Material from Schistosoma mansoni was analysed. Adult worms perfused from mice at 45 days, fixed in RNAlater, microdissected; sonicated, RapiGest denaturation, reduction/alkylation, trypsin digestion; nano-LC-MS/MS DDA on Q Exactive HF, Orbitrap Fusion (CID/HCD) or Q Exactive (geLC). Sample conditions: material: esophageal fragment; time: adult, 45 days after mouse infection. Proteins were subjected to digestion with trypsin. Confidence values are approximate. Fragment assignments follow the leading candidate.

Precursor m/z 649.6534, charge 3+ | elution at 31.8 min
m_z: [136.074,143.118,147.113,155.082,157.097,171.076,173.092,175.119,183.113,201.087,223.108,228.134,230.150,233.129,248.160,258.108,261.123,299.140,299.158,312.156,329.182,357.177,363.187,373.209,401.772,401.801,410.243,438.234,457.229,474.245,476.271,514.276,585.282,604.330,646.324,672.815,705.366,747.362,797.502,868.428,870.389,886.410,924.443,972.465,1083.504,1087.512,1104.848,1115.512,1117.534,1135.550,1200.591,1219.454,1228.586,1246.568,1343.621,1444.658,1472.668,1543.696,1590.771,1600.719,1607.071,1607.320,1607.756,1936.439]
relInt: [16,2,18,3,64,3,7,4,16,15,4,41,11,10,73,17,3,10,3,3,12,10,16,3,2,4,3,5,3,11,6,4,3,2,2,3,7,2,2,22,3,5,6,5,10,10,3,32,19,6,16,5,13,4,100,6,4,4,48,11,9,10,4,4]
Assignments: 136.074 imm Y, 147.113 y1, 155.082 internal PG, 157.097 b2, 173.092 y3-H2O²⁺, 201.087 internal AE, 228.134 b3, 230.150 y2-H2O, 233.129 internal PY-CO, 248.160 y2, 258.108 internal GAE, 261.123 internal PY, 329.182 a4, 357.177 b4, 363.187 y3, 474.245 internal PYGR, 476.271 y4, 604.330 y6, 747.362 y14²⁺, 924.443 y18²⁺, 1117.534 y11, 1343.621 b13, 1590.771 y15
Candidate: VGAEPYGRPGEETGAIDTK, secure
Mass error: +0.1 ppm | Bonds covered: 11 of 18 | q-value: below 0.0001 | Protein: Striatin, putative (A0A3Q0KRZ7) | Position in protein: 15-33 | Taxon: Schistosoma mansoni | Precursor neutral mass: 1945.938 Da